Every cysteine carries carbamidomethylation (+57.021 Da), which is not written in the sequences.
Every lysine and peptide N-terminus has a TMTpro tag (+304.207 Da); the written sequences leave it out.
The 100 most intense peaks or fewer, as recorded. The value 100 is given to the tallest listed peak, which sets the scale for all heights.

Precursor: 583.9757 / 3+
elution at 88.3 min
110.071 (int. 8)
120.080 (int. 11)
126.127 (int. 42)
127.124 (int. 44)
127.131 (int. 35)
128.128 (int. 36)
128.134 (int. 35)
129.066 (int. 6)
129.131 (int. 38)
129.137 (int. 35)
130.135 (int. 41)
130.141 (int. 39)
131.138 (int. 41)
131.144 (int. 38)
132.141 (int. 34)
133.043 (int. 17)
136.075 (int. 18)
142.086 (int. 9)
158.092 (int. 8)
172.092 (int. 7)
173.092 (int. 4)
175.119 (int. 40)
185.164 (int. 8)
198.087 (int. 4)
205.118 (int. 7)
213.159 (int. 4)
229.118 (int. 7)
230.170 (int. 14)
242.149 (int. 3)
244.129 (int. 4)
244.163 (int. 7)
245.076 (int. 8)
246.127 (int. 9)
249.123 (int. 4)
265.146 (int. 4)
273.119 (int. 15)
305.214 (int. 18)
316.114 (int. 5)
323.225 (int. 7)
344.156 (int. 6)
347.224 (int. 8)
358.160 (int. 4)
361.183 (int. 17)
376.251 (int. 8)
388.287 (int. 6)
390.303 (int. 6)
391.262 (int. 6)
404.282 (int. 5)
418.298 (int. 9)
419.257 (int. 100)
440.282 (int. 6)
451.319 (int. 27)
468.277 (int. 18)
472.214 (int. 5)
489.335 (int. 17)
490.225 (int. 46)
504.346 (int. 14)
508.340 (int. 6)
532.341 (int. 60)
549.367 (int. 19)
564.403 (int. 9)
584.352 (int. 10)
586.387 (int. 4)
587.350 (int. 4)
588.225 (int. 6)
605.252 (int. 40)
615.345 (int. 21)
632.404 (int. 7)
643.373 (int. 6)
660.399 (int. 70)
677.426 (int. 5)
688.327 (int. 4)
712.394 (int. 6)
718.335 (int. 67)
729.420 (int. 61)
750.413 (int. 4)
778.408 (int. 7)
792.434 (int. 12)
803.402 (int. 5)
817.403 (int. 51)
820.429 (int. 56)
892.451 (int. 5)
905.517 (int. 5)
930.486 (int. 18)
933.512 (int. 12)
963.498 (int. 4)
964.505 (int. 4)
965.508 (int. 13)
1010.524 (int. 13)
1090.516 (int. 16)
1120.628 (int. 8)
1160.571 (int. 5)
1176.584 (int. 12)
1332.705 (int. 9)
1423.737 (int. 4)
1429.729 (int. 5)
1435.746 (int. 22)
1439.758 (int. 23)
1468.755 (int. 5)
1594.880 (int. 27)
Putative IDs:
  NLQCLVIDEADR - 99%
Modifications: only the fixed ones | Formula: C67[13C]7H125N19[15N]2O25S | Error: +0.1 ppm | Bonds covered: 10 of 11 | Protein match: ATP-dependent RNA helicase DDX18 (Ddx18, Q8K363) | Measured neutral mass: 1748.905 Da | Residues whose order the peaks leave open: A10-D11
Fragment matches:
* 175.119 = y1+
* 361.183 = y3+
* 490.225 = y4+
* 605.252 = y5+
* 718.335 = y6+
* 817.403 = y7+
* 930.486 = y8+
* 1090.516 = y9+
* 419.257 = b1+
* 532.341 = b2+
* 660.399 = b3+
* 820.429 = b4+
* 933.512 = b5+
* 158.092 = y1-NH3+
* 273.119 = y2-NH3+
* 344.156 = y3-NH3+
* 172.092 = y3-H2O++
* 472.214 = y4-H2O+
* 588.225 = y5-NH3+
* 643.373 = b3-NH3+
* 803.402 = b4-NH3+
* 391.262 = a1+
* 504.346 = a2+
* 632.404 = a3+
* 792.434 = a4+
* 905.517 = a5+
* 185.164 = LV-CO internal
* 213.159 = LV internal
* 229.118 = ID internal
* 242.149 = LQ internal
* 245.076 = DE internal
* 316.114 = DEA internal
* 358.160 = IDE internal
* 133.043 = imm. C(cam)
* 305.214 = cleaved tag
* 126.127 = reporter
* 127.124 = reporter
* 127.131 = reporter
* 128.128 = reporter
* 128.134 = reporter
* 129.131 = reporter
* 129.137 = reporter
* 130.135 = reporter
* 130.141 = reporter
* 131.138 = reporter
* 131.144 = reporter
* 132.141 = reporter

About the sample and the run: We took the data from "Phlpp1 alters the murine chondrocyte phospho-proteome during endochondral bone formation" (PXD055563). Source species: Mus musculus. Sample details: material: chondrocytes; extract: total protein (unenriched); fraction: 11. enzyme=trypsin. The mass spectrometer was Orbitrap Fusion Lumos.